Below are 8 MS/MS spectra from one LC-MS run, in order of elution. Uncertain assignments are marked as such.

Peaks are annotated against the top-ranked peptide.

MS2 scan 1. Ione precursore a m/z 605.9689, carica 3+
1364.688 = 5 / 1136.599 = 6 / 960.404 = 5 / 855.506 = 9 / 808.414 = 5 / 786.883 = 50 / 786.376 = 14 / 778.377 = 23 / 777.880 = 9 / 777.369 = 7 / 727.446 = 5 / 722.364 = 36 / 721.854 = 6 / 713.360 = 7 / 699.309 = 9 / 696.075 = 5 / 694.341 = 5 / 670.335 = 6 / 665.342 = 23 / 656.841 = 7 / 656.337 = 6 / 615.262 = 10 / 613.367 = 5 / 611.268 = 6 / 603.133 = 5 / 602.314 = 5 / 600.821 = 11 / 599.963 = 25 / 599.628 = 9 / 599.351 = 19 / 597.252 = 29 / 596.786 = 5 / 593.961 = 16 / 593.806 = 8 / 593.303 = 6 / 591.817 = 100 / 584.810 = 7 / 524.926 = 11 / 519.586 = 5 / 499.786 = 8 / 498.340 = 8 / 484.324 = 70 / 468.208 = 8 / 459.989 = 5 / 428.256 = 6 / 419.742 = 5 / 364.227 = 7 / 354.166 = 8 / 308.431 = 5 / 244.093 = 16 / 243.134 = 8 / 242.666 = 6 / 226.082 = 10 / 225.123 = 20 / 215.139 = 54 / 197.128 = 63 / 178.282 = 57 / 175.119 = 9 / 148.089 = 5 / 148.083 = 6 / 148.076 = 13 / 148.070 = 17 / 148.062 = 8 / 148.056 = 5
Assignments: no assignments
Ranked matches: none found

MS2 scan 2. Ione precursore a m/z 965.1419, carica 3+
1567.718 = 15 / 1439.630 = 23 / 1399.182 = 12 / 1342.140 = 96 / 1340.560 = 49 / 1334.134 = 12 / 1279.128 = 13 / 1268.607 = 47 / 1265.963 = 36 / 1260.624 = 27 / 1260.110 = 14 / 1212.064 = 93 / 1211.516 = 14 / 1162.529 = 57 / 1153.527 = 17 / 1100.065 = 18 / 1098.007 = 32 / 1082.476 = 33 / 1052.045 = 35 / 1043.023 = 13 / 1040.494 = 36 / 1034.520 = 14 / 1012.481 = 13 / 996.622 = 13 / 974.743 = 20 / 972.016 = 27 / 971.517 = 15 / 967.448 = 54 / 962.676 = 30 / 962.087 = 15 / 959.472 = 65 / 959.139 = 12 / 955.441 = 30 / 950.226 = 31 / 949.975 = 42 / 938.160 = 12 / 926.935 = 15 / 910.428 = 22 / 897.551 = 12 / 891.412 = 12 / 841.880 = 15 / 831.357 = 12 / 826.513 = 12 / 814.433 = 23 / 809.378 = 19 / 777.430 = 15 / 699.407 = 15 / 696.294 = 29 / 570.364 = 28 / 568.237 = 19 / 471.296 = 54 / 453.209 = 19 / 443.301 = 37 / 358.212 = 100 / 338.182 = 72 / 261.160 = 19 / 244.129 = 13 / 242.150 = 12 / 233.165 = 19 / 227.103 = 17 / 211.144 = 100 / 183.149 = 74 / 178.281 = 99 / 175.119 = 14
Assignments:
| m/z | ion |
|---|---|
| 175.119 | y1 |
| 338.182 | y2 |
| 453.209 | y3 |
| 568.237 | y4 |
| 696.294 | y5 |
| 809.378 | y6 |
| 910.428 | y7 |
| 967.448 | y8 |
| 1082.476 | y9 |
| 1211.516 | y10 |
| 1340.560 | y11 |
| 1439.630 | y12 |
| 1567.718 | y13 |
| 841.880 | y14²⁺ |
| 891.412 | y15²⁺ |
| 926.935 | y16²⁺ |
| 955.441 | y17²⁺ |
| 1040.494 | y19²⁺ |
| 211.144 | b2 |
| 358.212 | b3 |
| 471.296 | b4 |
| 570.364 | b5 |
| 699.407 | b6 |
| 1153.527 | y21-NH3²⁺ |
| 183.149 | a2 |
| 443.301 | a4 |
| 959.139 | precursor-NH3³⁺ |
| 233.165 | internal-LF-CO |
| 242.150 | internal-IQ |
| 244.129 | internal-DK |
| 261.160 | internal-LF |
| 959.472 | precursor-NH3³⁺+i |
Ranked matches:
* PLFIVENGLGAVDKVEEDGTIQDDYR selected as M+1: fairly confident, 90%
Order taken from the database: P1-L2, G8-L9

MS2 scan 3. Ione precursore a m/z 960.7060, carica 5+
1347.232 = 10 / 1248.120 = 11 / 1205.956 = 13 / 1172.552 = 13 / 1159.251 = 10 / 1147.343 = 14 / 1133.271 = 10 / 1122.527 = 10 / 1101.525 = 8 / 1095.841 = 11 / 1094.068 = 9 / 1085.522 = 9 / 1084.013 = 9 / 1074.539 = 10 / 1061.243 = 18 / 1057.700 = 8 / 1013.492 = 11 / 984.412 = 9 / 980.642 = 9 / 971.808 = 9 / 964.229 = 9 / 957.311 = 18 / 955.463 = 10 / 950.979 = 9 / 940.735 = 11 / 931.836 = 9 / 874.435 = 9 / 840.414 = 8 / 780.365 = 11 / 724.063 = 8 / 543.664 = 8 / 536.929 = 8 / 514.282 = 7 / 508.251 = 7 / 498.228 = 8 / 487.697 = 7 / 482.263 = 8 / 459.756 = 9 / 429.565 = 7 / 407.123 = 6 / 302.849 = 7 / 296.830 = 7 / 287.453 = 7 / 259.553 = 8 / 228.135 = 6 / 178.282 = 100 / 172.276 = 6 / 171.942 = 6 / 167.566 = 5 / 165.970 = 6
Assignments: no assignments
Ranked matches: no peptide assigned

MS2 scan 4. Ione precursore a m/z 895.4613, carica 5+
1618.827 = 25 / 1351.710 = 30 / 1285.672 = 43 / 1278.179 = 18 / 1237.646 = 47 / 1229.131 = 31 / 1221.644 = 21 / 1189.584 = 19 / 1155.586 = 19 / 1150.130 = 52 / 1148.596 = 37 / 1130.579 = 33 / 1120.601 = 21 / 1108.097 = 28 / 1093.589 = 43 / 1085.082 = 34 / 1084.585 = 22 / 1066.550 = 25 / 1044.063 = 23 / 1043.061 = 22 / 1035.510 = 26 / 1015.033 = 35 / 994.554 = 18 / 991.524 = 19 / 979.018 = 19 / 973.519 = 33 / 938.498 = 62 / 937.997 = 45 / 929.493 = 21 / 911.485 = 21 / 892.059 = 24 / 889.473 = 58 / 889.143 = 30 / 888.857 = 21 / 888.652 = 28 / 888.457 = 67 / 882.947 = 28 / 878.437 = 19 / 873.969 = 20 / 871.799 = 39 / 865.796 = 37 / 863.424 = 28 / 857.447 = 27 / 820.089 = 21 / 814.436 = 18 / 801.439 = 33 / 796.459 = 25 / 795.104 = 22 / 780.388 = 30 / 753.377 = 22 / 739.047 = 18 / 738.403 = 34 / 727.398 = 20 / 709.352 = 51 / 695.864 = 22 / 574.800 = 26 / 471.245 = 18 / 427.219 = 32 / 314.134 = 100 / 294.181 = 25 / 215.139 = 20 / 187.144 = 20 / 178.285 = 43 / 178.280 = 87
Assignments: no assignments
Ranked matches: none found

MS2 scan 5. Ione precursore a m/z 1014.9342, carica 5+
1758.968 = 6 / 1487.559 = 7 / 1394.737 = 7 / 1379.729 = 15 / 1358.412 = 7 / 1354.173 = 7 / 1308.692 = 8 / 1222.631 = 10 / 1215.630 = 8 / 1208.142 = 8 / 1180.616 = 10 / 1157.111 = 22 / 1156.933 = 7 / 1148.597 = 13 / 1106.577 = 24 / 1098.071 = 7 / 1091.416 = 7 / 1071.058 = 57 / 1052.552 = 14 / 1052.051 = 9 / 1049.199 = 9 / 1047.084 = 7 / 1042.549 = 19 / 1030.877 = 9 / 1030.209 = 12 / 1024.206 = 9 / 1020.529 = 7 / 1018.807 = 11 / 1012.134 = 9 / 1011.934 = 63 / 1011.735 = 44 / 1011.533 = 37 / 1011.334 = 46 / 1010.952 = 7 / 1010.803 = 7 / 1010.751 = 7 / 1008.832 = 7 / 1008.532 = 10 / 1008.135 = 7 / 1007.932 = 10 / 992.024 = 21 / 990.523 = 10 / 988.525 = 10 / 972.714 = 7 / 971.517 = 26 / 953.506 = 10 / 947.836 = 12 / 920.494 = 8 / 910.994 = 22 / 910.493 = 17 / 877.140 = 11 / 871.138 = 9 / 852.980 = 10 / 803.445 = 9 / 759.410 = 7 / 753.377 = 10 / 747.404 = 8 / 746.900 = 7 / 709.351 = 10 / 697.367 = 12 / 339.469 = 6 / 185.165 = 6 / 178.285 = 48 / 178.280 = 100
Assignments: no assignments
Ranked matches: unassigned

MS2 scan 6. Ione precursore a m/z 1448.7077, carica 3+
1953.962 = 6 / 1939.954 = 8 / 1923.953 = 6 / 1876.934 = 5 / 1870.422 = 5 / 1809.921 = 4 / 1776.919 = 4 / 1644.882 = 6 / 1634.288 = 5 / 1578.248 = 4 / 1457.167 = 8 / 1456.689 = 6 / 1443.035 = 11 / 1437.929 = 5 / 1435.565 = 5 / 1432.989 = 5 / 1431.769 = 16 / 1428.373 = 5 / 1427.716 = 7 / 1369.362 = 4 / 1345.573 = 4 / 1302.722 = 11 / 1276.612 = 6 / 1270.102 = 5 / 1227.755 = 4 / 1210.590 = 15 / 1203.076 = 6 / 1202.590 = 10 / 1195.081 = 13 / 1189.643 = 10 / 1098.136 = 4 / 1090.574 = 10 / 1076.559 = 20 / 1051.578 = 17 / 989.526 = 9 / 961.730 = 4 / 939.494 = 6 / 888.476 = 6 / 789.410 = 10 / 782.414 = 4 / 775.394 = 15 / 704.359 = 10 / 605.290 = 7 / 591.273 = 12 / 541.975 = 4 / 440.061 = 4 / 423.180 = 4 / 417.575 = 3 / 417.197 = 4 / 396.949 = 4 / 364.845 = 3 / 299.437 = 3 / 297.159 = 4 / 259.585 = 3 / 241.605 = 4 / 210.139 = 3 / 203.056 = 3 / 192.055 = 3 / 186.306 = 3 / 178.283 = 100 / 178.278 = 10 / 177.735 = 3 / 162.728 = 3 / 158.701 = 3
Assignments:
| m/z | ion |
|---|---|
| 591.273 | y5 |
| 704.359 | y6 |
| 775.394 | y7 |
| 888.476 | y8 |
| 989.526 | y9 |
| 1076.559 | y10 |
| 1189.643 | y11 |
| 1302.722 | y12 |
| 1431.769 | y13 |
| 1644.882 | y15 |
| 1203.076 | y22²⁺ |
| 417.197 | b4 |
| 1051.578 | b10 |
| 1939.954 | b18 |
| 1457.167 | b27²⁺ |
| 1443.035 | precursor-NH3³⁺ |
Ranked matches:
* TTDVTGIIHLPEGVEMVM[Oxidation]PGDNTEM[Oxidation]NVELISTIAIEEGTR: tentative, 50%
* TTDVTGIIHLPEGVEM[Oxidation]VMPGDNTEM[Oxidation]NVELISTIAIEEGTR: doubtful, 30%
* TTDVTGIIHLPEGVEM[Oxidation]VM[Oxidation]PGDNTEMNVELISTIAIEEGTR: doubtful, 5%
Localization is not certain.
Organism: Bacillus subtilis

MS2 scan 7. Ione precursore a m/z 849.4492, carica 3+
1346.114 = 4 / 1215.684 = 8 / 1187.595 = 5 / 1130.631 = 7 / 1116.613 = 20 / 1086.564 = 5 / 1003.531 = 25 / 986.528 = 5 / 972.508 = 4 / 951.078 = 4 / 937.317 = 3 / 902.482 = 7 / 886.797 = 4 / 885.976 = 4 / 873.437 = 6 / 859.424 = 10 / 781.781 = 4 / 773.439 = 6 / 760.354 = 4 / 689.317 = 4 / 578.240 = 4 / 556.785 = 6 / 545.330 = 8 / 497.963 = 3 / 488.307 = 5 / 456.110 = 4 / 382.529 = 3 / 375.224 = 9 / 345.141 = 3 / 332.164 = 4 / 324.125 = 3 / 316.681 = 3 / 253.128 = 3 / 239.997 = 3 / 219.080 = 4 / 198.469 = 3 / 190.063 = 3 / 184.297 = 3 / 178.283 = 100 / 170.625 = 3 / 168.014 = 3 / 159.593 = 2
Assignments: no assignments
Ranked matches: no reliable match

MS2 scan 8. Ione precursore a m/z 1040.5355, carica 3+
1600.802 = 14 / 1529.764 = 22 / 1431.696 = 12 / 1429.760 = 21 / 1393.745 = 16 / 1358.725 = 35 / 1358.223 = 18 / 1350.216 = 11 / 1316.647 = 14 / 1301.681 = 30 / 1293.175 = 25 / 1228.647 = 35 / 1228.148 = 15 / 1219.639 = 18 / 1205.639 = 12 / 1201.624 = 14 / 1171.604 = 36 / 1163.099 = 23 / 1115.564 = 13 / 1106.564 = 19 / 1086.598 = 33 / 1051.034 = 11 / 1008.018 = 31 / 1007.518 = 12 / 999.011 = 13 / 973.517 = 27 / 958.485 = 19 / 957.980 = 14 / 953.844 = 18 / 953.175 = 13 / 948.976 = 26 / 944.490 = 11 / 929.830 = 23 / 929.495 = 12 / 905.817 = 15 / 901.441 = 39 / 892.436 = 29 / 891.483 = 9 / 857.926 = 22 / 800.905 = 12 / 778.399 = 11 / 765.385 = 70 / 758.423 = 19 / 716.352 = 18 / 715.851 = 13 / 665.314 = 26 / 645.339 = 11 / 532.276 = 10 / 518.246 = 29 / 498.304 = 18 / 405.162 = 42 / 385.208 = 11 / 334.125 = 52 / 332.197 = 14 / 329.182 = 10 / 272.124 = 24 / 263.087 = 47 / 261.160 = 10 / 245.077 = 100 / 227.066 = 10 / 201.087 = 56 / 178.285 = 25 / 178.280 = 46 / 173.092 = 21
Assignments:
| m/z | ion |
|---|---|
| 665.314 | y5 |
| 778.399 | y6 |
| 891.483 | y7 |
| 1171.604 | b20²⁺ |
| 1228.148 | b21²⁺ |
| 958.485 | y16-H2O²⁺ |
| 1228.647 | b21²⁺+i |
Ranked matches:
* KSC[+71.0371]INLENGRIIEC[+71.0371]NQGLTILEEM[+15.9949]LK: doubtful, 35%
* other: leaning, 65%

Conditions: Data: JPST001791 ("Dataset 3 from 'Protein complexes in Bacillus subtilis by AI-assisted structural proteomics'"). The sample originates from Bacillus subtilis subsp. subtilis str. 168. Experimental condition: strain: 168; material: cells, soluble proteome; treatment: in-cell crosslinking with DSSO; extract: crosslinked peptides enriched by cation exchange and size exclusion chromatography. Digestion was done with trypsin. The experiment used Orbitrap Fusion Lumos as its mass spectrometer.